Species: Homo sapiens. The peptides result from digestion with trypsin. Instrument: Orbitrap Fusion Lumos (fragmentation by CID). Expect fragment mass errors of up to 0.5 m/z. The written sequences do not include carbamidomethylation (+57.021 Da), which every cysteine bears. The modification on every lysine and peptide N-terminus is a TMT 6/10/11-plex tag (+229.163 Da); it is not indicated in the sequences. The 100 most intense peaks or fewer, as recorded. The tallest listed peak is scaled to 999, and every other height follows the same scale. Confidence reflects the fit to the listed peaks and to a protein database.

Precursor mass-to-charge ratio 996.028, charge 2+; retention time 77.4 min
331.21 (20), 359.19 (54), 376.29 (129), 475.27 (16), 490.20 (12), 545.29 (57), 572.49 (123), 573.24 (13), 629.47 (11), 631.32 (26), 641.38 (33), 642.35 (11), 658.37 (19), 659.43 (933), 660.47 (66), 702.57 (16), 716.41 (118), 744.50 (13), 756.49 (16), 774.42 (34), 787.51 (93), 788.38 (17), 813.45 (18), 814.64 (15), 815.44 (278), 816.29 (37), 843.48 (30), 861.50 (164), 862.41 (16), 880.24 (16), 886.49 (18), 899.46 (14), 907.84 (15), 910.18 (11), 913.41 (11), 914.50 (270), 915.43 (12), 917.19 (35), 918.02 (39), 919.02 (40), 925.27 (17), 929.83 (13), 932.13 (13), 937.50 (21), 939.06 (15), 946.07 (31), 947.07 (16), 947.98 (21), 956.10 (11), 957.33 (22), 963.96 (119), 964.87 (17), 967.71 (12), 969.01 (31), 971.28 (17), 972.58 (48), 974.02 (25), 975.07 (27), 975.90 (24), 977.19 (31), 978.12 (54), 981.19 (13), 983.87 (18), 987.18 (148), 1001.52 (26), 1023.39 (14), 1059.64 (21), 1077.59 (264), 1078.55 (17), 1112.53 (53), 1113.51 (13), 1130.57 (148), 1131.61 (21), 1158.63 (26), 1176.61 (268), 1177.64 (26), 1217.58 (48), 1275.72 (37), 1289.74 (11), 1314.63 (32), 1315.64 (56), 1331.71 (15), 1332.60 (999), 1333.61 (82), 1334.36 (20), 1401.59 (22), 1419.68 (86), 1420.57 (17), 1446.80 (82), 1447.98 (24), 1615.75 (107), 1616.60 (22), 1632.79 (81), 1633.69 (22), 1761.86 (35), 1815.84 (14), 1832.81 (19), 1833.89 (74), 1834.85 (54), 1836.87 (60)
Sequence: EWNGVVSESDSPVK 99%
Formula: C82[13C]8H141N19[15N]2O29 | Monoisotopic mass: 1990.0413 Da | Explained intensity: 77% | From protein: DNA ligase 1 (LIG1, P18858) | Position in protein: 41-54 | Species: Homo sapiens | Measured neutral mass: 1990.041 Da
Peak annotations:
m/z 359.19: b1+
m/z 376.29: y1+
m/z 545.29: b2+
m/z 572.49: y3+
m/z 631.32: a3+
m/z 659.43: y4+
m/z 660.47: y4+ isotope
m/z 716.41: b4+
m/z 774.42: y5+
m/z 787.51: a5+
m/z 815.44: b5+
m/z 816.29: b5+ isotope
m/z 843.48: y6-H2O+
m/z 861.50: y6+
m/z 862.41: y6+ isotope
m/z 914.50: b6+
m/z 915.43: b6+ isotope
m/z 972.58: y7-H2O+
m/z 987.18: p-H2O++
m/z 1001.52: b7+
m/z 1059.64: y8-H2O+
m/z 1077.59: y8+
m/z 1078.55: y8+ isotope
m/z 1112.53: b8-H2O+
m/z 1130.57: b8+
m/z 1131.61: b8+ isotope
m/z 1158.63: y9-H2O+
m/z 1176.61: y9+
m/z 1177.64: y9+ isotope
m/z 1217.58: b9+
m/z 1275.72: y10+
m/z 1332.60: b10+ or y11+
m/z 1401.59: b11-H2O+
m/z 1419.68: b11+
m/z 1420.57: b11+ isotope
m/z 1446.80: y12+
m/z 1447.98: y12+ isotope
m/z 1615.75: b13+
m/z 1616.60: b13+ isotope
m/z 1632.79: y13+
m/z 1633.69: y13+ isotope